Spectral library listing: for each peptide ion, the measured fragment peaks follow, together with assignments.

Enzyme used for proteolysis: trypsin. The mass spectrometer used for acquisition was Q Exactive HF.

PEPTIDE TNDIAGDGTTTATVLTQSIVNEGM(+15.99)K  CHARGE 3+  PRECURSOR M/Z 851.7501
- 129.102=37 <y1-H2O>
- 147.113=4 <y1>
- 174.160=100
- 201.123=4
- 216.098=15 <b2>
- 230.113=5
- 294.147=4 <y2>
- 295.078=4
- 299.134=4
- 314.098=4 <b3-NH3>
- 331.124=50 <b3>
- 351.169=12 <y3>
- 395.170=4
- 399.187=5
- 402.160=6
- 408.161=5
- 416.213=13 <a4>
- 427.182=4 <b4-NH3>
- 444.208=15 <b4>
- 480.210=8 <y4>
- 497.231=6 <b5-H2O>
- 502.246=6 <y9-H2O 2+>
- 515.249=11 <b5>
- 519.222=4
- 530.256=9 <y5-CH4SO>
- 550.746=5
- 592.763=4
- 594.254=23 <y5>
- 601.269=8
- 604.343=5
- 629.326=9 <y6-CH4SO>
- 650.804=10
- 657.287=6
- 673.330=6
- 675.299=4
- 682.332=8
- 687.294=6 <b7>
- 687.826=4
- 693.322=32 <y6>
- 696.330=5
- 699.295=10
- 701.345=9
- 703.295=6
- 715.323=5
- 717.301=6
- 718.326=4
- 727.292=10 <b8-NH3>
- 730.343=4
- 730.844=5
- 732.321=8
- 739.850=4
- 741.329=4
- 742.408=5 <y7-CH4SO>
- 743.357=5
- 745.302=14
- 753.344=4
- 757.353=4
- 757.858=5
- 758.336=5
- 765.864=5
- 771.405=6
- 772.386=54
- 775.870=5
- 780.359=4
- 786.362=5
- 788.858=6
- 797.867=11
- 798.368=19
- 806.405=13 <y7>
- 806.871=13
- 807.378=14
- 815.881=6
- 816.381=11
- 824.885=4
- 825.383=7
- 829.443=11 <y8-CH4SO>
- 857.399=4
- 893.438=31 <y8>
- 957.501=4 <y9-CH4SO>
- 1004.466=7 <y9-NH3>
- 1021.497=12 <y9>
- 1029.443=4 <b11-H2O>
- 1058.542=8 <y10-CH4SO>
- 1067.502=8
- 1122.545=25 <y10>
- 1171.635=6 <y11-CH4SO>
- 1180.594=5
- 1181.579=4
- 1201.531=12 <b13-H2O>
- 1215.539=4
- 1217.613=4 <y11-H2O>
- 1218.610=5 <y11-NH3>
- 1235.626=17 <y11>
- 1243.531=5
- 1261.541=16
- 1279.551=4
- 1283.572=4
- 1293.674=7
- 1318.609=4 <b14>
- 1330.573=4
Estimated confidence: 99%

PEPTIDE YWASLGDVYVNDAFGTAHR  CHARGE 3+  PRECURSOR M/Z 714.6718
- 120.081=15 <imm F>
- 129.102=65
- 130.065=5
- 132.081=7
- 136.075=70 <imm Y>
- 159.091=15 <imm W>
- 171.149=5
- 173.128=6 <int SL-CO>
- 174.160=100
- 175.119=13 <y1>
- 187.086=11
- 191.081=68
- 201.123=5 <int SL>
- 223.107=8
- 230.077=3 <int ND>
- 233.092=5
- 235.143=7 <int VY-CO>
- 249.159=5
- 254.149=4
- 258.123=4 <int WA>
- 263.139=5 <int VY>
- 272.124=11 <int GDV>
- 283.144=4
- 286.139=8 <int LGD>
- 304.128=9
- 305.138=25
- 312.176=7 <y2>
- 322.154=67 <a2>
- 339.227=3
- 345.155=3 <int WAS>
- 350.149=54 <b2>
- 355.161=4
- 357.115=4
- 357.238=3
- 373.170=8 <int SLGD>
- 380.198=3 <y7 2+>
- 381.151=13
- 383.214=11 <y3>
- 421.186=11 <b3>
- 426.196=8
- 435.187=6 <int GDVY>
- 444.208=10
- 454.229=9
- 472.239=5
- 484.263=9 <y4>
- 490.209=5 <b4-H2O>
- 494.733=4 <y9 2+>
- 515.282=4
- 525.266=5
- 534.257=5
- 539.280=4
- 541.282=38 <y5>
- 543.277=8
- 544.267=8 <y10 2+>
- 562.283=12
- 571.287=5
- 576.279=10
- 585.285=5
- 593.308=4
- 598.280=3
- 604.347=7
- 617.291=5 <y11-NH3 2+>
- 617.330=4
- 618.325=5
- 625.797=8 <y11 2+>
- 631.813=4
- 638.309=4
- 643.340=22
- 665.808=6
- 670.320=4
- 675.333=7 <y12 2+>
- 677.821=4
- 678.324=6 <b6>
- 678.820=7
- 687.320=3
- 688.352=29 <y6>
- 706.337=6
- 759.388=38 <y7>
- 761.353=19 <y14 2+>
- 793.351=4 <b7>
- 817.897=11 <y15 2+>
- 861.415=13 <y16 2+>
- 874.413=26 <y8>
- 888.421=8 <y17-NH3 2+>
- 892.415=8 <b8>
- 896.931=25 <y17 2+>
- 971.429=6 <y9-NH3>
- 988.457=77 <y9>
- 993.448=4
- 1021.439=17
- 1026.469=3
- 1039.453=4
- 1055.482=3 <b9>
- 1087.525=47 <y10>
- 1233.566=5 <y11-NH3>
- 1250.589=56 <y11>
- 1349.664=6 <y12>
- 1350.659=7 <y12 isotope>
- 1464.691=4 <y13>
- 1521.706=8 <y14>
Estimated confidence: 99%